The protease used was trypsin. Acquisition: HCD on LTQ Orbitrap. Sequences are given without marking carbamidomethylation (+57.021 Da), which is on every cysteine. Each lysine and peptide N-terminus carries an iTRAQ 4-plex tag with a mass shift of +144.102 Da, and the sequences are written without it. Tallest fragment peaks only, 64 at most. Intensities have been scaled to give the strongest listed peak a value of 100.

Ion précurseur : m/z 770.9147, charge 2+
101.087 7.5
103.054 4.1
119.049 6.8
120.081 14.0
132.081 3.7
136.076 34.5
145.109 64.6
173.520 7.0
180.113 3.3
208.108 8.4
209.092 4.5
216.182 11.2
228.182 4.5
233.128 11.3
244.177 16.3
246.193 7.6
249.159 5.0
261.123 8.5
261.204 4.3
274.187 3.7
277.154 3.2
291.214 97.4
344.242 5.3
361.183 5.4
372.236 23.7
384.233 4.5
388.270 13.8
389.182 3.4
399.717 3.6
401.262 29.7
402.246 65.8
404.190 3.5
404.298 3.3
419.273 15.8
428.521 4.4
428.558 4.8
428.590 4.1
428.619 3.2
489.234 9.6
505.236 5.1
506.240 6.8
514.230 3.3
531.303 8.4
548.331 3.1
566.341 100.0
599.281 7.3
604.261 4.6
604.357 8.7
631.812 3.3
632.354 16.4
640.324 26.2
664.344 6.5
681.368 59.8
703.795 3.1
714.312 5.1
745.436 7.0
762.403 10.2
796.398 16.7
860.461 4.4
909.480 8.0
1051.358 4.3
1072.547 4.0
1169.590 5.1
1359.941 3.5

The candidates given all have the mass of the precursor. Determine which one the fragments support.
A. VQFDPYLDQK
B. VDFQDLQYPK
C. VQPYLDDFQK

C, sequence VQPYLDDFQK. The matched b and y ions number 5 for A, 3 for B and 13 for C.

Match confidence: 0.99
Peaks accounted for: y3+ = 566.341, y1+ = 291.214, y2-NH3+ = 402.246, cleaved tag = 145.109, y4+ = 681.368, Y immonium = 136.076, y2-H2O+ = 401.262, y9-H2O++ = 640.324, b2+ = 372.236, y5+ = 796.398, b4+ = 632.354, b1+ = 244.177, y2+ = 419.273, F immonium = 120.081, int(PY-CO) = 233.128, a1+ = 216.182, precursor-NH3++ = 762.403, int(PYLD) = 489.234, a4+ = 604.357, int(PY) = 261.123, y6+ = 909.480, b5+ = 745.436, y4-NH3+ = 664.344, a2+ = 344.242, y8+ = 1169.590, int(YL-CO) = 249.159, int(PYLDD) = 604.261, b6+ = 860.461, y7+ = 1072.547, y1-NH3+ = 274.187, int(QPY) = 389.182, int(YL) = 277.154, y3-H2O+ = 548.331